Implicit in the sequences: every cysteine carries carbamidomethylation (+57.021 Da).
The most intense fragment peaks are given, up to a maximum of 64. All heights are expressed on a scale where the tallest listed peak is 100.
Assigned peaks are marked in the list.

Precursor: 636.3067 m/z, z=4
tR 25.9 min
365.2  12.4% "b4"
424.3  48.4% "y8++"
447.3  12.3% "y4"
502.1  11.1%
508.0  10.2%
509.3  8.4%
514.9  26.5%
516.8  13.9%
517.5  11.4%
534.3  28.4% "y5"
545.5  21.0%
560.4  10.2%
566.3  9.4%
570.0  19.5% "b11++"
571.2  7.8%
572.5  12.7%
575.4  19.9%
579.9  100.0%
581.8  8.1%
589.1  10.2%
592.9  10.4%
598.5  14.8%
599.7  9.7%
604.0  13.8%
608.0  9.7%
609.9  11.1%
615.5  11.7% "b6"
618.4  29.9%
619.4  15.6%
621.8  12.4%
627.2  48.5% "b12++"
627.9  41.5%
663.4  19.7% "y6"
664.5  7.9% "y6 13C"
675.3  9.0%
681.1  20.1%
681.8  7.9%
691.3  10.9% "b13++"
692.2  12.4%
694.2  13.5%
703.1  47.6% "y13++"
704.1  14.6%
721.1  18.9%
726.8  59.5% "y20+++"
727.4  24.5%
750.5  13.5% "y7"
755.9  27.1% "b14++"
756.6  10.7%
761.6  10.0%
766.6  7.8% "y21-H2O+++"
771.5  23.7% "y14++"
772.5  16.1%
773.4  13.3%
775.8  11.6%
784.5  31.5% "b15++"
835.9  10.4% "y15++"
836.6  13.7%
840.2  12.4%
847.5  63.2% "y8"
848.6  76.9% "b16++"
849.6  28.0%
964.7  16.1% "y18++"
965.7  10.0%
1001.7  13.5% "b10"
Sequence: GGIHHITGVEHNEEGKPSESASNR, very high
PTMs: none | Calculated monoisotopic mass: 2541.1956 Da | Precursor error: +0.8 ppm | Matched intensity: 47% | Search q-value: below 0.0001 | Protein's organism: Staphylococcus aureus | Neutral mass: 2541.198 Da | Order not shown by the fragments: G1-H4, H5-I6, T7-V9, A21-R24

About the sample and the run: Sample: Staphylococcus aureus subsp. aureus str. Newman. The digestion used trypsin. Fragmentation was done with CID. Low-resolution MS/MS; allow 0.5 m/z on fragment masses.